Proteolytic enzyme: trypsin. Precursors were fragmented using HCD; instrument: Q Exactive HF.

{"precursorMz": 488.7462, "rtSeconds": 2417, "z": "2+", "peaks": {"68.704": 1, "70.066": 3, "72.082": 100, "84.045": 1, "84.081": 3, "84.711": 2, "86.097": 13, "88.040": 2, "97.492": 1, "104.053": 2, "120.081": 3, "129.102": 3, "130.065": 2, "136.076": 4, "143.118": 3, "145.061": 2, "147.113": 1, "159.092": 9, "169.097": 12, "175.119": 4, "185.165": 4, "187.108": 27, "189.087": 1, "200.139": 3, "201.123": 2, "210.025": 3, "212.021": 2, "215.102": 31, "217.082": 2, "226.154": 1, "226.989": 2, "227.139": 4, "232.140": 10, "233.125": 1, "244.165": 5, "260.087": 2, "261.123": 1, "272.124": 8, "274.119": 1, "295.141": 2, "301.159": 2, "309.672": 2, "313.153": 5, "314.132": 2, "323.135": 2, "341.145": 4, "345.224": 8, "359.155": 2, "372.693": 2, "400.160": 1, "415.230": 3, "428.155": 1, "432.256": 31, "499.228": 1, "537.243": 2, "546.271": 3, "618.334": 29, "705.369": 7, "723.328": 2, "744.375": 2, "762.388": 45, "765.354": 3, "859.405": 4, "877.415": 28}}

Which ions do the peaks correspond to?
y1 at 175.12, y2 at 232.14, y3 at 345.22, y4 at 432.26, y5 at 618.33, y5^2 at 309.67, y6 at 705.37, y7 at 762.39, y8 at 877.42, b2 at 215.10, b3 at 272.12, b4 at 359.16, y4-NH3 at 415.23, y5-NH3^2 at 301.16, y7-H2O at 744.38, y7-H2O^2 at 372.69, y8-H2O at 859.41, b4-H2O at 341.15, a2 at 187.11, GS internal at 145.06, SI internal at 201.12, DGS internal at 260.09, SW internal at 274.12, imm(V) at 72.08, imm(L/I) at 86.10, imm(D) at 88.04, imm(W) at 159.09

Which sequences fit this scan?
{"VDGSWSIGR": 0.99}

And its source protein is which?
Collagen alpha-1(XII) chain (COL12A1, Q99715), residues 1204 to 1212 (shared; other genes: 1).

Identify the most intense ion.
The m/z 72.082 peak is imm(V), meaning the immonium ion of valine.